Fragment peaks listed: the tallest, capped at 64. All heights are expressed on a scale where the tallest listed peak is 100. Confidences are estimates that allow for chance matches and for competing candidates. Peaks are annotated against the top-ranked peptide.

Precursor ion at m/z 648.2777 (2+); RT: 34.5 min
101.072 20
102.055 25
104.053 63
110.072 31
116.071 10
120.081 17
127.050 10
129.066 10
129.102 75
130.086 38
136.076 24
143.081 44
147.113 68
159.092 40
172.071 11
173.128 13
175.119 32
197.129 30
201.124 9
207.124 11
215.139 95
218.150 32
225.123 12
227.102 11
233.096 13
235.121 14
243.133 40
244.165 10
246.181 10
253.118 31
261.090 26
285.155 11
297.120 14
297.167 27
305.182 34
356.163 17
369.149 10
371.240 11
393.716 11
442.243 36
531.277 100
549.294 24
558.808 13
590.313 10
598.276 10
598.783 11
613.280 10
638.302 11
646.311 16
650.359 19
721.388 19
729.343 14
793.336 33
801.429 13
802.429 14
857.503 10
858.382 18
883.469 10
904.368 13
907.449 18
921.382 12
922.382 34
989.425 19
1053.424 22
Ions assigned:
147.113  y1
218.150  y2
305.182  y3
531.277  y5
793.336  y7
922.382  y8
1053.424  y9
243.133  b2
129.102  y1-18
130.086  y1-17
201.124  y2-17
729.343  y7-64
858.382  y8-64
904.368  y8-18
989.425  y9-64
225.123  b2-18
356.163  b3-18
102.055  a1
215.139  a2
227.102  int. PE
233.096  int. ME-28
261.090  int. ME
104.053  imm M
Likeliest peptide: ELMEM[Oxidation]DPESAK
Confidence in the match: 0.99
Calculated monoisotopic mass: 1294.5421 Da
Protein match: LD46502p (qkr58E-3, Q95TJ8)
Organism: Drosophila melanogaster
Stretches of unproven order: E1-L2, M5-D6, P7-E8

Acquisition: Sample source (organism): Drosophila melanogaster. Protease used: trypsin. Acquisition details: instrument Q Exactive, fragmentation HCD.